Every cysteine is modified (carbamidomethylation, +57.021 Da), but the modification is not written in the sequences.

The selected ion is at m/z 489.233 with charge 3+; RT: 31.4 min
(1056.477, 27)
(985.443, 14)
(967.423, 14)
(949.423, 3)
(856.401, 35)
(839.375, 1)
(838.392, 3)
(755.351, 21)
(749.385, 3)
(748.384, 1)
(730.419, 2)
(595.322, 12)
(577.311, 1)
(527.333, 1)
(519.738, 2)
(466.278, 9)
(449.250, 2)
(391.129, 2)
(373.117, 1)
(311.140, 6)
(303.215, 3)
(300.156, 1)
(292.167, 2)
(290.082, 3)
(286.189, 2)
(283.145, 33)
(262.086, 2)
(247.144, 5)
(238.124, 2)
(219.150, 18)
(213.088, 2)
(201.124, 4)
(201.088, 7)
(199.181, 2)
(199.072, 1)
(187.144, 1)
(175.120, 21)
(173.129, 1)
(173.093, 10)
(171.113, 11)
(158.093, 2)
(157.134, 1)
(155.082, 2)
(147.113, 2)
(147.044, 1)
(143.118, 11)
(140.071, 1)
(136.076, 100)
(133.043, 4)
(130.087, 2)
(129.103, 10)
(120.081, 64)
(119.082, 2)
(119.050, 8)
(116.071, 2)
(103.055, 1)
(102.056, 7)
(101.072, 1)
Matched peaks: 175.120 y1; 303.215 y2; 466.278 y3; 595.322 y4; 755.351 y5; 856.401 y6; 985.443 y7; 1056.477 y8; 311.140 b2; 158.093 y1-NH3; 286.189 y2-NH3; 449.250 y3-NH3; 577.311 y4-H2O; 838.392 y6-H2O; 839.375 y6-NH3; 519.738 y8-H2O++; 283.145 a2; 143.118 internal VA-CO; 171.113 internal VA; 173.093 internal AE-CO; 201.088 internal AE; 219.150 internal FV-CO; 247.144 internal FV; 262.086 internal TC; 290.082 internal CE; 292.167 internal YK; 300.156 internal VAE; 373.117 internal ETC-H2O; 391.129 internal ETC; 102.056 imm E; 120.081 imm F; 133.043 imm C(cam); 136.076 imm Y
Candidates:
#1 YFVAETCEYKR (99%)
Mods: only the fixed ones | Theoretical neutral mass: 1464.6708 Da | Precursor neutral mass: 1464.677 Da | Order not fixed by the main ion series: Y1-F2

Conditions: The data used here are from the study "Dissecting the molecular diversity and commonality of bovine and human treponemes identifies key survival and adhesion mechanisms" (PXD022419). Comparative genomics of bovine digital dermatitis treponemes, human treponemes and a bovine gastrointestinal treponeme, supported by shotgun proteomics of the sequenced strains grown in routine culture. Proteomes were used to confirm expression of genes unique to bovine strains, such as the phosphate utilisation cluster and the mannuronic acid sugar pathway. Proteolytic enzyme: trypsin. Tandem mass spectra were obtained on Q Exactive.